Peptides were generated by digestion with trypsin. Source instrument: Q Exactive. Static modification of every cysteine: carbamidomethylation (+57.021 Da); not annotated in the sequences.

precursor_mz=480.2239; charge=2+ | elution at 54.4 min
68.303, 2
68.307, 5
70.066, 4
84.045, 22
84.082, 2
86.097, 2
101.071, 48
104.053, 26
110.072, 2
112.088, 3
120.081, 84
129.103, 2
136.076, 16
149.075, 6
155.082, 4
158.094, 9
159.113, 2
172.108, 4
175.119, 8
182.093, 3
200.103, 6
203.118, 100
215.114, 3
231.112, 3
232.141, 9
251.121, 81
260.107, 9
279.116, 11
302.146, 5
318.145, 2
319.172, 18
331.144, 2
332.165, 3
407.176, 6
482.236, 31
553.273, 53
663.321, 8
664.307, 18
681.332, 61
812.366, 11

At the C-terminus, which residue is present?
R (arginine).

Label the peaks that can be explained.
175.12 [y1 +R]; 232.14 [y2 +G]; 319.17 [y3 +S]; 482.24 [y4 +Y]; 553.27 [y5 +A]; 681.33 [y6 +Q]; 812.37 [y7 +M]; 279.12 [b2 +FM]; 407.18 [b3 +Q]; 158.09 [y1-NH3]; 215.11 [y2-NH3]; 302.15 [y3-NH3]; 663.32 [y6-H2O]; 664.31 [y6-NH3]; 332.17 [y6-H2O(2+)]; 251.12 [a2]; 172.11 [internal QA-CO]; 200.10 [internal QA]; 260.11 [internal MQ]; 331.14 [internal MQA]; 84.05 [immonium Q-NH3]; 101.07 [immonium Q]; 104.05 [immonium M]; 112.09 [immonium R-NH3]; 120.08 [immonium F]; 136.08 [immonium Y]

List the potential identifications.
FMQAYSGR (prob. 99%)

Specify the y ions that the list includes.
y1, y2, y3, y4, y5, y6 and y7.